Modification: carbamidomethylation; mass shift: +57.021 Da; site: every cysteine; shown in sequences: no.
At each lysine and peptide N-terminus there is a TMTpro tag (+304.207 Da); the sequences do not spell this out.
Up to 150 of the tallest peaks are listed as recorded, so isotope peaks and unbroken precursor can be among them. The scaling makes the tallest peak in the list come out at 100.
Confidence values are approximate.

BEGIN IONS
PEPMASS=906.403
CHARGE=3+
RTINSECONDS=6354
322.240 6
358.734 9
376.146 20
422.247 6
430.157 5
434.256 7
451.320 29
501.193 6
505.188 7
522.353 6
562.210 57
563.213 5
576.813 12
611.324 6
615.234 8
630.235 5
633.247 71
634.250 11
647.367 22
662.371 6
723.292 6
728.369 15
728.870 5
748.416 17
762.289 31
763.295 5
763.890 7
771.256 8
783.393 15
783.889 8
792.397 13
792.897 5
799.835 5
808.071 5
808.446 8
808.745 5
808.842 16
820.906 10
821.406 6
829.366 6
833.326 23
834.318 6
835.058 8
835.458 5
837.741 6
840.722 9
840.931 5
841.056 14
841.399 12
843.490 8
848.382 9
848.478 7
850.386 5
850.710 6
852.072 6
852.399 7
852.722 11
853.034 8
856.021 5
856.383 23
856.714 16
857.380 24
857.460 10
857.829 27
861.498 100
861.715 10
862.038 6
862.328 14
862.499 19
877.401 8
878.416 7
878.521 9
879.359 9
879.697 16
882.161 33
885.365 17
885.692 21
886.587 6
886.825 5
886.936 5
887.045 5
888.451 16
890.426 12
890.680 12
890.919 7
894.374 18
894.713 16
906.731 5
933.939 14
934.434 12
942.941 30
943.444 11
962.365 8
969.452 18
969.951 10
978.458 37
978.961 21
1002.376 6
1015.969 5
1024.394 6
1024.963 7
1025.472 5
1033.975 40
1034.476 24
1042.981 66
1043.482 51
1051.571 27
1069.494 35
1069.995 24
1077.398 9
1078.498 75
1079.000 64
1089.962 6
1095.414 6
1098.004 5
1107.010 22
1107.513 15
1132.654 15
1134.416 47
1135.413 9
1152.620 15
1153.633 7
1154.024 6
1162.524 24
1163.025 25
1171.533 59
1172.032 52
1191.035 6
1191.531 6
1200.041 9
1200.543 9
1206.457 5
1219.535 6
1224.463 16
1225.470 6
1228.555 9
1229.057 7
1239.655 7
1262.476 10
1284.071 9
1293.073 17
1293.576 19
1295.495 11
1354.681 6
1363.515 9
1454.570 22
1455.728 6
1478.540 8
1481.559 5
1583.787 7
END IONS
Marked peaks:
861.498: b5
633.247: y7
562.210: y6
1134.416: y12
762.289: y8
1051.571: b6
833.326: y9
647.367: b3
376.146: y4
748.416: b4
1152.620: b7
634.250: y7 13C
1262.476: y13
1135.413: y12 13C
1077.398: y11
1363.515: y14
843.490: b5-H2O
615.234: y7-H2O
962.365: y10
1478.540: y15
1583.787: b11
1239.655: b8
505.188: y5
1354.681: b9
1455.728: b10
563.213: y6 13C
763.295: y8 13C
430.157: int. QGDE
Potential peptides:
1. DNLTLW(+3.99)TSDTQGDEAEAGEGGEN | 90%
PTMs: oxidation to kynurenine on W6; Elemental formula: C104[13C]7H170N28[15N]2O49; Theoretical neutral mass: 2716.1908 Da; Bond coverage: 17 of 22; From protein: 14-3-3 protein zeta/delta (Ywhaz, P63101); Protein positions: 223-245; Taxon: Mus musculus; Observed mass: 2716.187 Da; Residues whose order the peaks leave open: D1-L3, G20-N23

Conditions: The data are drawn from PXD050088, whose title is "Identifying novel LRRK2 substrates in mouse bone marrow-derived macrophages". Origin (species): Mus musculus. Sample details: material: bone marrow-derived macrophages. Proteins were cut into peptides with trypsin. Setup: Orbitrap Eclipse, CID.